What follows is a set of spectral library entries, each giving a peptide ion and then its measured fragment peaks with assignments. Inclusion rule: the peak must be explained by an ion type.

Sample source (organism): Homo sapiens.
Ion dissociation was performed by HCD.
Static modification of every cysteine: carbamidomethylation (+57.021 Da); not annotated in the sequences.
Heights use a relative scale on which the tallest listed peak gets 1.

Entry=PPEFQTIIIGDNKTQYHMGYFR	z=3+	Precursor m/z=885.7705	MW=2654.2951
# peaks
136.075 | 0.19 imm. Y
175.119 | 0.24 y1
227.102 | 0.19 internal-PE
230.113 | 0.22 internal-QT
324.155 | 0.18 b3
471.224 | 0.17 b4
502.230 | 0.13 internal-PEFQ
542.271 | 0.55 y4
599.285 | 0.28 b5
601.770 | 0.29 y9^2
665.819 | 0.16 y10^2
666.322 | 0.24 y10^2 M+1
673.314 | 0.60 y5
700.332 | 0.24 b6
714.333 | 0.18 y11-NH3^2
722.841 | 0.65 y11^2
769.403 | 0.19 b14-NH3^2
795.399 | 0.17 b7-H2O
808.870 | 0.22 y13^2
810.372 | 0.96 y6
813.411 | 0.65 b7
865.418 | 0.35 y14^2
879.763 | 0.76 parent-H2O^3
913.446 | 0.17 y15-NH3^2
921.948 | 0.40 y15^2
926.494 | 0.57 b8
973.437 | 0.60 y7
978.500 | 0.19 y16^2
992.003 | 0.20 b17^2
1029.010 | 0.29 y17^2
1039.584 | 0.43 b9
1093.040 | 0.16 y18^2
1101.487 | 0.53 y8
1166.578 | 0.23 y19^2
1202.536 | 1.00 y9
1211.629 | 0.42 b11
1279.620 | 0.17 y21^2
1616.738 | 0.22 y13
//
How sure: almost certain

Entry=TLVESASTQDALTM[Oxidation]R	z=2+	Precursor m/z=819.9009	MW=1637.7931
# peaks
175.119 | 0.05 y1
187.144 | 0.81 a2
201.123 | 0.05 internal-VE-CO
213.160 | 0.05 internal-LV
215.139 | 1.00 b2
229.119 | 0.26 internal-VE
296.196 | 0.04 b3-H2O
298.139 | 0.06 internal-VES-H2O
314.207 | 0.29 b3
316.152 | 0.05 internal-VES
359.202 | 0.07 y3-CH4SO
423.202 | 0.27 y3
443.251 | 0.07 b4
536.286 | 0.18 y4
543.326 | 0.08 y5-CH4SO
583.308 | 0.06 b6-H2O
607.322 | 0.22 y5
658.354 | 0.15 y6-CH4SO
722.346 | 0.21 y6
786.409 | 0.08 y7-CH4SO
850.408 | 0.28 y7
887.460 | 0.08 y8-CH4SO
951.450 | 0.31 y8
974.488 | 0.46 y9-CH4SO
1038.484 | 0.68 y9
1045.529 | 0.17 y10-CH4SO
1109.520 | 0.30 y10
1132.555 | 0.31 y11-CH4SO
1196.559 | 0.58 y11
1261.594 | 0.19 y12-CH4SO
1325.604 | 0.47 y12
1360.679 | 0.08 y13-CH4SO
1424.656 | 0.09 y13
//
How sure: almost certain

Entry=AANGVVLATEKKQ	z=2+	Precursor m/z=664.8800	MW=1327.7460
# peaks
115.087 | 0.04 a2
143.081 | 0.03 b2
172.071 | 0.04 internal-NG
186.088 | 0.02 internal-AN
243.109 | 0.04 internal-ANG
257.160 | 0.03 y2-H2O
258.144 | 0.05 y2-NH3
271.140 | 0.07 internal-NGV
275.171 | 0.04 y2
314.146 | 0.24 b4
385.220 | 0.25 a5
396.186 | 0.14 b5-NH3
413.215 | 0.10 b5
458.772 | 0.03 y8^2
495.251 | 0.06 b6-NH3
532.306 | 0.11 y4
536.821 | 0.06 y10^2
585.329 | 0.04 y11-NH3^2
593.843 | 0.16 y11^2
608.343 | 0.05 b7-NH3
633.357 | 0.16 y5
655.874 | 0.07 parent-H2O^2
704.396 | 0.31 y6
817.478 | 0.54 y7
916.545 | 1.00 y8
1015.617 | 0.13 y9
1072.631 | 0.16 y10
//
How sure: almost certain

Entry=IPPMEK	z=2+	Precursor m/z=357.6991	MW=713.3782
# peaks
129.105 | 0.20 y1-H2O
130.088 | 0.06 y1-NH3
147.115 | 0.12 y1
183.152 | 0.29 a2
201.109 | 0.03 internal-PM-CO
211.147 | 0.13 b2
229.104 | 0.13 internal-PM
258.149 | 0.17 y2-H2O
276.160 | 0.15 y2
301.159 | 0.17 y5^2
326.157 | 0.03 internal-PPM
407.203 | 0.14 y3
455.202 | 0.06 internal-PPME
504.257 | 1.00 y4
601.310 | 0.76 y5
//
How sure: almost certain

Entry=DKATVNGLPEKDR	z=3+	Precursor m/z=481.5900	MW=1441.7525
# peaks
145.098 | 0.01 internal-AT-CO
172.072 | 0.03 internal-NG
173.093 | 0.02 internal-AT
173.129 | 0.05 internal-TV-CO
175.120 | 0.23 y1
183.113 | 0.04 internal-TV-H2O
201.125 | 0.03 internal-TV
214.119 | 0.01 internal-VN
226.119 | 0.15 b2-H2O
227.103 | 0.06 b2-NH3
244.129 | 0.04 b2
271.140 | 0.01 internal-VNG
285.157 | 0.02 internal-NGL
290.147 | 0.03 y2
297.156 | 0.04 b3-H2O
315.167 | 0.06 b3
322.673 | 0.33 y5^2
343.678 | 0.03 b7^2
355.198 | 0.01 internal-PEK
372.188 | 0.01 internal-TVNG
418.242 | 0.18 y3
464.748 | 0.06 y8^2
470.227 | 0.04 internal-PEKD
497.271 | 0.01 b5-H2O
514.282 | 0.05 y9^2
529.273 | 0.01 y4-H2O
547.286 | 0.11 y4
564.806 | 0.06 y10^2
591.815 | 0.02 y11-NH3^2
600.323 | 0.10 y11^2
626.329 | 0.03 y5-H2O
627.315 | 0.04 y5-NH3
644.338 | 1.00 y5
668.336 | 0.07 b7-H2O
669.329 | 0.05 b7-NH3
686.349 | 0.13 b7
757.424 | 0.03 y6
814.446 | 0.07 y7
911.456 | 0.01 y8-NH3
928.487 | 0.09 y8
//
How sure: highly likely